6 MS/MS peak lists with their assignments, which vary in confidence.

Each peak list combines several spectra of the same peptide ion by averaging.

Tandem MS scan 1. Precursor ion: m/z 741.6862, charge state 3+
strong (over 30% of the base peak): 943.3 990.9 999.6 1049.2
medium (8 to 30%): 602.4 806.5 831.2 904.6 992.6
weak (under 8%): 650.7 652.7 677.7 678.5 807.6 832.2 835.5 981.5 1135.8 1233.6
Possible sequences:
1. [Dimethyl]-VLSHAVSESDVS[Phospho]VHSTFASR (0.20)
2. [Dimethyl]-VLSHAVSESDVSVHS[Phospho]TFASR (0.15)
3. [Dimethyl]-VLSHAVSES[Phospho]DVSVHSTFASR (0.15)
4. [Dimethyl]-VLSHAVS[Phospho]ESDVSVHSTFASR (0.10)
Positional isomers that this scan does not fully resolve.
Marked peaks (first sequence): [(999.6, "y19-H3PO4++"), (943.3, "y18-H3PO4++"), (831.2, "y16-H3PO4++"), (904.6, "y8+"), (981.5, "b18++"), (835.5, "y15-H2O++")]

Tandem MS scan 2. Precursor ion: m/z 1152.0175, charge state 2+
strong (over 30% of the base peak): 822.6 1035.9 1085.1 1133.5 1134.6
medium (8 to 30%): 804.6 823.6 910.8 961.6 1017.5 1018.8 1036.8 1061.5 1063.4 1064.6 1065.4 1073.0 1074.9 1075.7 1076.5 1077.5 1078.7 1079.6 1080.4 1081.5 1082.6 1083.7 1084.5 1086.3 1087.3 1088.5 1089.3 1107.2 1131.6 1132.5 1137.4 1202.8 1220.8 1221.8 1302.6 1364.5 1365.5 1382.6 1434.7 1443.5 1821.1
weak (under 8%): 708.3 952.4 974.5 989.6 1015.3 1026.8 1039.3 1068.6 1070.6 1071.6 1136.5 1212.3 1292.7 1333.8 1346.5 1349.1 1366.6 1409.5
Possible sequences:
1. [Dimethyl]-LSSS[Phospho]PQ[Deamidated]C[Carbamidomethyl]TLSGSS[Phospho]PPVGSLPK[Dimethyl] (0.60)
2. [Dimethyl]-LSS[Phospho]SPQ[Deamidated]C[Carbamidomethyl]TLSGSS[Phospho]PPVGSLPK[Dimethyl] (0.10)
3. [Dimethyl]-LS[Phospho]SSPQ[Deamidated]C[Carbamidomethyl]TLSGSS[Phospho]PPVGSLPK[Dimethyl] (0.10)
Positional isomers that this scan does not fully resolve.
Marked peaks (first sequence): [(822.6, "y8+"), (1133.5, "y11+"), (1035.9, "y11-H3PO4+"), (1036.8, "y11-H3PO4+ M+1"), (804.6, "y8-H2O+"), (1076.5, "y10+"), (1081.5, "y20++"), (823.6, "y8+ M+1"), (1821.1, "y17+"), (1220.8, "y12+"), (1221.8, "y12+ M+1"), (1434.7, "y14+"), (708.3, "y7-NH3+"), (952.4, "b8-H2O+"), (1333.8, "y13+"), (989.6, "y9+")]

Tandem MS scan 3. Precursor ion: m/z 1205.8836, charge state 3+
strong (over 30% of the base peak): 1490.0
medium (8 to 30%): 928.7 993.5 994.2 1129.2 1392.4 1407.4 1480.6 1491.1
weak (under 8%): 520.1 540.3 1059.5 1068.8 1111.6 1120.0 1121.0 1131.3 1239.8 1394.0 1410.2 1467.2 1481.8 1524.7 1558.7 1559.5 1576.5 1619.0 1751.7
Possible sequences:
1. [Dimethyl]-S[Phospho]TSSS[Phospho]PPPPPPSSSLPQQEQEQDQQQ[Deamidated]LPLRR (0.15)
2. [Dimethyl]-STS[Phospho]SS[Phospho]PPPPPPSSSLPQQEQEQDQQQ[Deamidated]LPLRR (0.10)
3. [Dimethyl]-ST[Phospho]SSS[Phospho]PPPPPPSSSLPQQEQEQDQQQ[Deamidated]LPLRR (0.10)
4. [Dimethyl]-STSS[Phospho]S[Phospho]PPPPPPSSSLPQQEQEQDQQQ[Deamidated]LPLRR (0.05)
Positional isomers that this scan does not fully resolve.
Marked peaks (first sequence): [(1490.0, "y26++"), (993.5, "y26+++"), (928.7, "y24+++ or b9-H3PO4+"), (1480.6, "y26-H2O++"), (1392.4, "y24++"), (1111.6, "y18++"), (540.3, "b5-H3PO4+"), (1524.7, "y27-H3PO4++")]

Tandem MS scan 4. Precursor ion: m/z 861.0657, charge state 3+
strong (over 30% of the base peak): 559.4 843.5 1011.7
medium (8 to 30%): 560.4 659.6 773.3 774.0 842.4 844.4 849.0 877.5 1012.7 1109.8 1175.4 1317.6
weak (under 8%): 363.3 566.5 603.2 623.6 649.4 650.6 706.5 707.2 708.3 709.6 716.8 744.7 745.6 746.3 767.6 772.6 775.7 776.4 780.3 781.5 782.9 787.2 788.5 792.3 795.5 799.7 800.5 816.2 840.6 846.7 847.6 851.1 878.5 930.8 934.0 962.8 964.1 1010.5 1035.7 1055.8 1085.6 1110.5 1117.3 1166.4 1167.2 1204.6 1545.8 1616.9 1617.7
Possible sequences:
1. [Acetyl]-M[Oxidation]ISRSY[Phospho]TN[Deamidated]LLDLASGNFPVMGR (0.35)
2. [Acetyl]-M[Oxidation]ISRSYT[Phospho]N[Deamidated]LLDLASGNFPVMGR (0.15)
3. [Acetyl]-M[Oxidation]ISRS[Phospho]YTN[Deamidated]LLDLASGNFPVMGR (0.10)
4. [Acetyl]-M[Oxidation]ISRS[Phospho]YTNLLDLASGN[Deamidated]FPVMGR (0.10)
Positional isomers that this scan does not fully resolve.
Marked peaks (first sequence): [(1011.7, "b17++"), (559.4, "y5+"), (1175.4, "b20++"), (560.4, "y5+ M+1"), (1109.8, "b19++"), (877.5, "y8+"), (706.5, "y6+"), (1617.7, "b13+"), (1035.7, "y10+"), (363.3, "y3+"), (878.5, "y8+ M+1")]

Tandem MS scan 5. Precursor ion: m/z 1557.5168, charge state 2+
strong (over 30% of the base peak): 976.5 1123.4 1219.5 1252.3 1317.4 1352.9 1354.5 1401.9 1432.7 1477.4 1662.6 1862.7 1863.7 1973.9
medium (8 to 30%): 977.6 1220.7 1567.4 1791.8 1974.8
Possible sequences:
1. [Dimethyl]-DAPAES[Phospho]DAEEEAEDDDNEGDDSDNES[Phospho]K[Dimethyl] (0.45)
2. [Dimethyl]-DAPAES[Phospho]DAEEEAEDDDNEGDDS[Phospho]DNESK[Dimethyl] (0.45)
Positional isomers that this scan does not fully resolve.
Marked peaks (first sequence): [(1401.9, "y24++ or y25-H3PO4++"), (1432.7, "y12+"), (1662.6, "y14+"), (1862.7, "y16+"), (1317.4, "y11+"), (1252.3, "b11+"), (1863.7, "y16+ M+1"), (1219.5, "y11-H3PO4+"), (1354.5, "b13-H3PO4+"), (976.5, "y9-H3PO4+ or b9-H2O+"), (1123.4, "b10+"), (1791.8, "y15+"), (1567.4, "b14+"), (1220.7, "y11-H3PO4+ M+1")]

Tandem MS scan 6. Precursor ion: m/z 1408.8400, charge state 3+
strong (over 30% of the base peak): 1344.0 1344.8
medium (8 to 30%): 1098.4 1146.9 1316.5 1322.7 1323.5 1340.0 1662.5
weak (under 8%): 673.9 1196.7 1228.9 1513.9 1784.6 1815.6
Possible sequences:
1. [Acetyl]-GMDVDEDDS[Phospho]DDDEEEDS[Phospho]EDEEEEETPK[Acetyl]K[Acetyl]PEPINK (0.30)
2. [Acetyl]-GMDVDEDDS[Phospho]DDDEEEDSEDEEEEET[Phospho]PKK[Acetyl]PEPINK[Acetyl] (0.15)
3. [Acetyl]-GMDVDEDDSDDDEEEDS[Phospho]EDEEEEET[Phospho]PKK[Acetyl]PEPINK[Acetyl] (0.10)
Positional isomers that this scan does not fully resolve.
Marked peaks (first sequence): [(1146.9, "y18++ or y28-H3PO4+++"), (1662.5, "y27-H3PO4++"), (1316.5, "b11+"), (1784.6, "y29-H3PO4++")]

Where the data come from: The sample is from Arabidopsis thaliana. Dissociation method: CID. Fragment m/z values are accurate only to about 0.5.